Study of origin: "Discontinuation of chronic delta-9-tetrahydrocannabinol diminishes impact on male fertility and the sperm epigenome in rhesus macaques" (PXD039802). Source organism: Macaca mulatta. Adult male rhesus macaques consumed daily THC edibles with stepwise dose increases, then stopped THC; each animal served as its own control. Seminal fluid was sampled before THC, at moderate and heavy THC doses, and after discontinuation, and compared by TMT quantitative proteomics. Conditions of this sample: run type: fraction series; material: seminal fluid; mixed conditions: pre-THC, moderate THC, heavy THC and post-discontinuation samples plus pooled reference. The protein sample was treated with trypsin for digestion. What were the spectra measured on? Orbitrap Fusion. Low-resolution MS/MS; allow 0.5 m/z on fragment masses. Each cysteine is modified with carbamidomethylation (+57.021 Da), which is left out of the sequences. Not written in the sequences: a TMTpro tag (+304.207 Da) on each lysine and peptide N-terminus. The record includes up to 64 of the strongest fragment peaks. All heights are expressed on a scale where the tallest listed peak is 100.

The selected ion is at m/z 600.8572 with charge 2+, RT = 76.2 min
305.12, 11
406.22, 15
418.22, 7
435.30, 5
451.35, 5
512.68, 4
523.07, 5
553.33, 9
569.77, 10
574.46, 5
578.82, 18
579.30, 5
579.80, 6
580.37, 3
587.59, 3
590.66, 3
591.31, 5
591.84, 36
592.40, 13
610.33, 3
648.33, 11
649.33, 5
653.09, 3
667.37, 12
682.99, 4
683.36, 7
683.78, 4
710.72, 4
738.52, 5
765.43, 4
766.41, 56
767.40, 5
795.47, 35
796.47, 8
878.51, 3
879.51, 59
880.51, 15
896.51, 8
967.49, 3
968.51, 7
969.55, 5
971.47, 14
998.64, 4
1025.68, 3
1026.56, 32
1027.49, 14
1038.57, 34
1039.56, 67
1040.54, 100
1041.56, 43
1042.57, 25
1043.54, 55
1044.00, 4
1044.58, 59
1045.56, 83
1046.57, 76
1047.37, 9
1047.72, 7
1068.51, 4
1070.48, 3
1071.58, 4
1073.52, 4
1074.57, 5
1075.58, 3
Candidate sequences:
* TFGGVIFR | secure
Modified residues: only the fixed ones; Calculated monoisotopic mass: 1199.6987 Da; Precursor mass error: +0.9 ppm; Matched intensity: 31%; Protein match: LY6/PLAUR domain containing 8 (LYPD8, F7HLJ9); Location: 188-195; Species: Macaca mulatta; Residues whose order the peaks leave open: none
Fragment matches: 305.12 is y2-NH3 | 406.22 is b1 | 418.22 is y3-NH3 | 435.30 is y3 | 553.33 is b2 | 591.31 is y5 | 591.84 is prec-H2O++ | 610.33 is b3 | 648.33 is y6 | 667.37 is b4 | 766.41 is b5 | 767.40 is b5 13C | 795.47 is y7 | 796.47 is y7 13C | 879.51 is b6 | 880.51 is b6 13C | 1026.56 is b7 | 1027.49 is b7 13C